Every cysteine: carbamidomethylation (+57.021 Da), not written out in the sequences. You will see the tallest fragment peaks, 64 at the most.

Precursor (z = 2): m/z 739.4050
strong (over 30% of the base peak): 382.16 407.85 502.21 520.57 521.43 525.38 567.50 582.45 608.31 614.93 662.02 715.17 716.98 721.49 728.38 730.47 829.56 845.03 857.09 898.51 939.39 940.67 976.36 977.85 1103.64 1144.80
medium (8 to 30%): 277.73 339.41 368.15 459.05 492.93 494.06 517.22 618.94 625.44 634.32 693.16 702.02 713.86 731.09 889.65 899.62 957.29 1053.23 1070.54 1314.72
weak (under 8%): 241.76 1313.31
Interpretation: YDEIQTIINQLK - very strong, 99%
Modifications: none
Chemical formula: C66H108N16O22
Calculated monoisotopic mass: 1476.7824 Da
Matched intensity: 27%
Bond coverage: 6 of 11
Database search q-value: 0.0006
Source protein: ATP phosphoribosyltransferase (hisG, A0A2T5IDA8)
Location: 187-198
Order taken from the database: D2-E3, N9-K12
What each peak is: b3 407.85; y4 502.21; y6 728.38; p-H2O++ 730.47; y7 829.56; y8 957.29; b8 976.36; y9 1070.54; b11-H2O 1313.31; y11 1314.72

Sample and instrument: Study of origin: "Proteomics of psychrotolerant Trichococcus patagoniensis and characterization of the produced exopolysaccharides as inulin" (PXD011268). Taxon: Trichococcus patagoniensis. Conditions of this sample: strain: DSM 18806T; material: cells; treatment: growth at 0 °C; extract: French press lysate, in-gel tryptic digest; fraction: gel slice d. The protease here was trypsin. The fragmentation method was CID, and the measurements were made on LTQ Orbitrap. Fragment masses are of low resolution, good to about 0.5 m/z.